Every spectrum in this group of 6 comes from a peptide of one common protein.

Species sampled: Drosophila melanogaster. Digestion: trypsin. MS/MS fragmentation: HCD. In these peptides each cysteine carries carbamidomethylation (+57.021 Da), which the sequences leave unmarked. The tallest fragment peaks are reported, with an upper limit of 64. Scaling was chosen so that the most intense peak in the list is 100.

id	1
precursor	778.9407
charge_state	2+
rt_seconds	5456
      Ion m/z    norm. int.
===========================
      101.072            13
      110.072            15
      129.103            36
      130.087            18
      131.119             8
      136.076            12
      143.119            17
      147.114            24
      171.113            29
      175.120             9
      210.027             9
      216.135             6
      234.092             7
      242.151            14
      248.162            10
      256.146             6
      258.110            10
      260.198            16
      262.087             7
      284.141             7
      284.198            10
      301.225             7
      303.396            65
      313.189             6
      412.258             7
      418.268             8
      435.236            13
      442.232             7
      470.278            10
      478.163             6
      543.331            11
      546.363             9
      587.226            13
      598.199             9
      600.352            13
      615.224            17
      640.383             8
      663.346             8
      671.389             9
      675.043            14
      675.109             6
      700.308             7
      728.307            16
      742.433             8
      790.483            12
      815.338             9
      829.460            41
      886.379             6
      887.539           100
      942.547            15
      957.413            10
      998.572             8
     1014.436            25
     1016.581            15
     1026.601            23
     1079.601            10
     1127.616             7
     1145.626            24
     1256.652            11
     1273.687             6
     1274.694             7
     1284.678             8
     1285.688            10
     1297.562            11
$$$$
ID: VALQEEPPFKGITK
Confidence in the match: very strong
Interpreted peaks: 101.072 -> imm(Q) | 129.103 -> y(1)-H2O | 130.087 -> y(1)-NH3 | 143.119 -> a(2) | 147.114 -> y(1) | 171.113 -> b(2) | 248.162 -> y(2) | 284.198 -> b(3) | 313.189 -> ALQ internal | 412.258 -> b(4) | 418.268 -> y(4) | 442.232 -> ALQE internal | 470.278 -> PPFK internal | 546.363 -> y(5) | 640.383 -> PPFKGI internal | 790.483 -> y(7) | 887.539 -> y(8) | 998.572 -> y(9)-H2O | 1016.581 -> y(9) | 1127.616 -> y(10)-H2O | 1145.626 -> y(10) | 1256.652 -> y(11)-NH3 | 1273.687 -> y(11) | 1274.694 -> y(11) isotope
Another precursor seems to contribute: CTTDHISAAGPWLK, charge 2, m/z 778.88; its peaks: 260.198 -> y(2) | 262.087 -> b(2) | 478.163 -> b(4) | 543.331 -> y(4) | 600.352 -> y(5) | 615.224 -> b(5) | 671.389 -> y(6) | 728.307 -> b(6) | 742.433 -> y(7) | 815.338 -> b(7) | 829.460 -> y(8) | 886.379 -> b(8) | 942.547 -> y(9) | 957.413 -> b(9) | 1014.436 -> b(10) | 1079.601 -> y(10) | 1297.562 -> b(12)

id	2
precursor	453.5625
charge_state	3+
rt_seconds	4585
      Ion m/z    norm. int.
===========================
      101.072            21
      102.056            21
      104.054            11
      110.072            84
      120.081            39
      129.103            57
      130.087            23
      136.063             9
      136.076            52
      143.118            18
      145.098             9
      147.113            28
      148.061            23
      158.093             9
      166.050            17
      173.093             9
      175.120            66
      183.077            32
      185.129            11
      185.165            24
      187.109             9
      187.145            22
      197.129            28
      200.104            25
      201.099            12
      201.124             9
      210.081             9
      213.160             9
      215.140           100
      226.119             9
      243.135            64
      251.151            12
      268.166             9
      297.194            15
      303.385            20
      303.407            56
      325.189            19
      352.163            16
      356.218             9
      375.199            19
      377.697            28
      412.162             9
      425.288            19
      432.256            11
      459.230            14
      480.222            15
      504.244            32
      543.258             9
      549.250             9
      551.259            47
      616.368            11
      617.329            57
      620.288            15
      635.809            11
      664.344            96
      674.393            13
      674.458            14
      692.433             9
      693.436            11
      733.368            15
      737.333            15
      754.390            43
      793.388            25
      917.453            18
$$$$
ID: AQLEYHLEAER
Confidence in the match: very strong
Interpreted peaks: 101.072 -> imm(Q) | 102.056 -> imm(E) | 110.072 -> imm(H) | 136.076 -> imm(Y) | 158.093 -> y(1)-NH3 | 175.120 -> y(1) | 183.077 -> b(2)-NH3 | 200.104 -> b(2) | 375.199 -> y(3) | 377.697 -> y(6) 2+ | 459.230 -> y(7) 2+ | 504.244 -> y(4) | 543.258 -> LEYH internal | 617.329 -> y(5) | 635.809 -> y(10)-NH3 2+ | 754.390 -> y(6) | 917.453 -> y(7)

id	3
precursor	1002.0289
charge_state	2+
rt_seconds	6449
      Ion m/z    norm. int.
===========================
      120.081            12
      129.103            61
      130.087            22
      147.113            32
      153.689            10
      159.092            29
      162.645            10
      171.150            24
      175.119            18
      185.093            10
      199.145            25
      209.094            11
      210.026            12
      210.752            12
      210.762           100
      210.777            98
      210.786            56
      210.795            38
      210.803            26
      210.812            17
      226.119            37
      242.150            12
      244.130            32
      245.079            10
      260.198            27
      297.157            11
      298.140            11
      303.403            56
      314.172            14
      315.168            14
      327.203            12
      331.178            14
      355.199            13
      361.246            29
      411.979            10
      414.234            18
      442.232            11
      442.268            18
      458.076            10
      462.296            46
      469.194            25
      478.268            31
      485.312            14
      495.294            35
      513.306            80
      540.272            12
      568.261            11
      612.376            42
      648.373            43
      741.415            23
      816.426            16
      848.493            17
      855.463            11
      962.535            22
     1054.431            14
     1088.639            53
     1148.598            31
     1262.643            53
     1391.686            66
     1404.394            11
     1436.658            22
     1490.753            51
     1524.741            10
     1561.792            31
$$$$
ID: VVDKAVENGENSLWTTLK
Confidence in the match: very strong
Interpreted peaks: 129.103 -> y(1)-H2O | 130.087 -> y(1)-NH3 | 147.113 -> y(1) | 159.092 -> imm(W) | 171.150 -> a(2) | 199.145 -> b(2) | 244.130 -> DK internal | 260.198 -> y(2) | 314.172 -> b(3) | 315.168 -> DKA internal | 361.246 -> y(3) | 414.234 -> VDKA internal | 442.268 -> b(4) | 462.296 -> y(4) | 485.312 -> a(5) | 495.294 -> b(5)-H2O | 513.306 -> b(5) | 612.376 -> b(6) | 648.373 -> y(5) | 741.415 -> b(7) | 848.493 -> y(7) | 855.463 -> b(8) | 962.535 -> y(8) | 1148.598 -> y(10) | 1262.643 -> y(11) | 1391.686 -> y(12) | 1490.753 -> y(13) | 1524.741 -> b(14)-NH3 | 1561.792 -> y(14)

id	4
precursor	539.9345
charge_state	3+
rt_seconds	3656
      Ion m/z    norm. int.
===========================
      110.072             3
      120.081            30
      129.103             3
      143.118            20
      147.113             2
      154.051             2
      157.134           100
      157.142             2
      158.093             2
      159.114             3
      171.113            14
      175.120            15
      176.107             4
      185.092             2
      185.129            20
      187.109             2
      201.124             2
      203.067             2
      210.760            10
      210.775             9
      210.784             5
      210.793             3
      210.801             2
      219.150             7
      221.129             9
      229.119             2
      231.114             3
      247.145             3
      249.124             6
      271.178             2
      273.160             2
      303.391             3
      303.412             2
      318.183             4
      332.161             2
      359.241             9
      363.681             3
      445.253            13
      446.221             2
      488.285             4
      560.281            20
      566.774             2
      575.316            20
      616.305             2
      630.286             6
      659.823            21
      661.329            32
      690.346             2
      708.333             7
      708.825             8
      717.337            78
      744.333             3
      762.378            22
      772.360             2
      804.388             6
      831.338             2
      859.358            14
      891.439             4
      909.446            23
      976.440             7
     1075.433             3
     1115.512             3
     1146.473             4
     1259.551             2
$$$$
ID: AIDSVRGDNDSEALR
Confidence in the match: very strong
Interpreted peaks: 157.134 -> a(2) | 158.093 -> y(1)-NH3 | 159.114 -> SV-CO internal | 175.120 -> y(1) | 185.129 -> b(2) | 187.109 -> SV internal | 201.124 -> ID-CO internal | 203.067 -> DS internal | 229.119 -> ID internal | 271.178 -> y(2)-NH3 | 359.241 -> y(3) | 488.285 -> y(4) | 566.774 -> y(10) 2+ | 575.316 -> y(5) | 616.305 -> y(11) 2+ | 630.286 -> b(12) 2+ | 659.823 -> y(12) 2+ | 690.346 -> y(6) | 708.333 -> y(13)-H2O 2+ | 708.825 -> y(13)-NH3 2+ | 717.337 -> y(13) 2+ | 804.388 -> y(7) | 976.440 -> y(9) | 1115.512 -> y(10)-NH3 | 1259.551 -> b(12)

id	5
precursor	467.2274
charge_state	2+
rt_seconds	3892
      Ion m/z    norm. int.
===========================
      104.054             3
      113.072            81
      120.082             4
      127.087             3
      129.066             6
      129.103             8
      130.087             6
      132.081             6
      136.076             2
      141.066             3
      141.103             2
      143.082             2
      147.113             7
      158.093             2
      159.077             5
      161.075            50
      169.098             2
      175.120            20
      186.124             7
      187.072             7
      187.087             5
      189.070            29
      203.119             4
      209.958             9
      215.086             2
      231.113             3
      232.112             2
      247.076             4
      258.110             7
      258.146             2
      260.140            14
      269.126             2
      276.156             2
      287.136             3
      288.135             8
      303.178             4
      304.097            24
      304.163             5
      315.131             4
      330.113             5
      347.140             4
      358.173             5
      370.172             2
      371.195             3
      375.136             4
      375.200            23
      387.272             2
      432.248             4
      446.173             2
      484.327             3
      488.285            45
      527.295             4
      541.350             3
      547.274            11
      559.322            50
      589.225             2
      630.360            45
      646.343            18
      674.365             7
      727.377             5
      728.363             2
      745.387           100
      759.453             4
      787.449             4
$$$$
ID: GMDAALAER
Confidence in the match: very strong
Interpreted peaks: 104.054 -> imm(M) | 143.082 -> AA internal | 158.093 -> y(1)-NH3 | 159.077 -> DA-CO internal | 161.075 -> a(2) | 175.120 -> y(1) | 187.072 -> DA internal | 189.070 -> b(2) | 247.076 -> MD internal | 258.110 -> DAA internal | 287.136 -> y(2)-NH3 | 304.097 -> b(3) | 304.163 -> y(2) | 347.140 -> a(4) | 358.173 -> y(3)-NH3 | 371.195 -> DAAL internal | 375.136 -> b(4) | 375.200 -> y(3) | 446.173 -> b(5) | 488.285 -> y(4) | 559.322 -> y(5) | 630.360 -> y(6) | 727.377 -> y(7)-H2O | 728.363 -> y(7)-NH3 | 745.387 -> y(7)

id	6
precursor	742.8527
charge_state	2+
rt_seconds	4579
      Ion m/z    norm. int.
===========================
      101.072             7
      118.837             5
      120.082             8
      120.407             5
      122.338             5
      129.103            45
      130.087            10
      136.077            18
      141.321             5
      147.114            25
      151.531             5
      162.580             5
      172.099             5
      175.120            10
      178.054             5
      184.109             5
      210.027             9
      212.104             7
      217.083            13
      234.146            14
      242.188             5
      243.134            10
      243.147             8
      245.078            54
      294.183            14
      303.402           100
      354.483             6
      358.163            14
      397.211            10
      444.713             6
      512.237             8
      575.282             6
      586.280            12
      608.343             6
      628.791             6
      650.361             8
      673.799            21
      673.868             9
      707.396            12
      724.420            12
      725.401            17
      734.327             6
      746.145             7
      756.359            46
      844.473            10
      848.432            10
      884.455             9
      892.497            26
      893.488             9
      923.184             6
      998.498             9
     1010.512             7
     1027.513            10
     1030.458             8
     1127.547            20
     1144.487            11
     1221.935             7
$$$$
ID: DELENKPFDYSK
Confidence in the match: very strong
Interpreted peaks: 120.082 -> imm(F) | 129.103 -> y(1)-H2O | 130.087 -> y(1)-NH3 | 136.077 -> imm(Y) | 147.114 -> y(1) | 217.083 -> a(2) | 234.146 -> y(2) | 245.078 -> b(2) | 358.163 -> b(3) | 397.211 -> y(3) | 512.237 -> y(4) | 756.359 -> y(6) | 884.455 -> y(7) | 998.498 -> y(8) | 1127.547 -> y(9)

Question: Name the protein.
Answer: MICOS complex subunit Mic60 (Mitofilin, P91928).

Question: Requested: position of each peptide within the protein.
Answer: VALQEEPPFKGITK (114-127), VVDKAVENGENSLWTTLK (258-275), AIDSVRGDNDSEALR (420-434), AQLEYHLEAER (435-445), GMDAALAER (525-533), DELENKPFDYSK (659-670).

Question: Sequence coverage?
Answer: 11%, that is 79 of 739 residues.